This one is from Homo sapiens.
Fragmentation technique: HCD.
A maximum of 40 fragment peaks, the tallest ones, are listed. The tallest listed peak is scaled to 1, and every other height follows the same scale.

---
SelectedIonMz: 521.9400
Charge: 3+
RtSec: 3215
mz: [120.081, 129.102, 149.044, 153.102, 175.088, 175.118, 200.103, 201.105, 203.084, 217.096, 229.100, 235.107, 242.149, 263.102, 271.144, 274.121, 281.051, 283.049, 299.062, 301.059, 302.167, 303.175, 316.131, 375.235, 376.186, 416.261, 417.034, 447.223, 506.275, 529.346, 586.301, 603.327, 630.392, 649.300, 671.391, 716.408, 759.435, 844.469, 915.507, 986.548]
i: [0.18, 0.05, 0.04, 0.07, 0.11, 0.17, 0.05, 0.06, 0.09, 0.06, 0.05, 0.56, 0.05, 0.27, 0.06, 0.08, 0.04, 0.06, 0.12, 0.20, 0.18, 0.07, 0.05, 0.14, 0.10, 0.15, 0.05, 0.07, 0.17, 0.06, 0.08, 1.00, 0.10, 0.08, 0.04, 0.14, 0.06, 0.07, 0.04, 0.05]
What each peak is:
175.118: y(1)
375.235: y(3)
506.275: y(4)
603.327: y(5)
302.167: y(5)++
716.408: y(6)
844.469: y(7)
915.507: y(8)
986.548: y(9)
263.102: b(2)
376.186: b(3)
447.223: b(4)
649.300: b(6)
586.301: y(5)-NH3
235.107: a(2)
175.088: internal AM-CO
200.103: internal AQ
201.105: internal PM-CO
203.084: internal AM
229.100: internal PM
242.149: internal QL
274.121: internal AMA
316.131: internal PMS
120.081: immonium F
Top candidate: N(deam)FLAMAAQLPMSIR
Chance of being right: 99%
Elemental formula: C69H114N18O19S2; Explained intensity: 76%; Bonds covered: 11 of 13; Species: Homo sapiens; Precursor neutral mass: 1562.798 Da